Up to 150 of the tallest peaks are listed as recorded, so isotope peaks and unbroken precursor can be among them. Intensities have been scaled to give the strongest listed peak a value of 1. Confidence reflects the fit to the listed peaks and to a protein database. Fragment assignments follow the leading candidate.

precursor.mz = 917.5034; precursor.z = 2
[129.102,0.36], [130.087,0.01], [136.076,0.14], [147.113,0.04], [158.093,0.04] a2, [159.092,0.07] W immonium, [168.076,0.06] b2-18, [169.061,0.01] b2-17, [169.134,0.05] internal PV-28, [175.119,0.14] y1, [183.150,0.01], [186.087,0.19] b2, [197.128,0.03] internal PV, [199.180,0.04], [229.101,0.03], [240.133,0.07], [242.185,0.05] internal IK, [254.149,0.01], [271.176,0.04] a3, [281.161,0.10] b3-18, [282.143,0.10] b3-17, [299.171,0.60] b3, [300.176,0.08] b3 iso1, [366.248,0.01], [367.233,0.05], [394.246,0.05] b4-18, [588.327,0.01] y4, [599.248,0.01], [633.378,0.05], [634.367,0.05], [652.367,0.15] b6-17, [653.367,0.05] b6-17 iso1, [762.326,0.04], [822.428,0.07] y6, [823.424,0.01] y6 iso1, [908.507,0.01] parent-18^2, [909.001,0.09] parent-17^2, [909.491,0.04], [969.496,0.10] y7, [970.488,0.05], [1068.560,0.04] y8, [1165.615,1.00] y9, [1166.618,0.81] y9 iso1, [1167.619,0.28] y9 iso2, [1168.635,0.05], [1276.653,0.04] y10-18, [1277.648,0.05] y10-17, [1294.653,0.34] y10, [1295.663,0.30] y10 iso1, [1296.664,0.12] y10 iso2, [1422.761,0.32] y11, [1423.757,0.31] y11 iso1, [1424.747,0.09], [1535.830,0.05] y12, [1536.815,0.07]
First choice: QGLIKEPVFSFWLNR [secure]
Elemental formula: C88H132N22O21
Monoisotopic mass: 1832.9937 Da
Mass error: -0.8 ppm
Explained intensity: 82%
Cleavages seen: 10 of 14
Measured neutral mass: 1832.992 Da
Residues the ladder does not order: Q1-G2, S10-F11, W12-N14

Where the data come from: Taxonomy: Arabidopsis thaliana. Recorded for this sample: strain: Col-0; material: roots; treatment: naphthyl acetic acid; dose: 5 µM; time: 3 days after treatment (17 days growth); medium: 0.3x Murashige and Skoog, 1% sucrose, liquid; extract: anti-GFP co-immunoprecipitation of crosslinked microsomes. Proteolysis: trypsin. Note that the instrument was Q Exactive.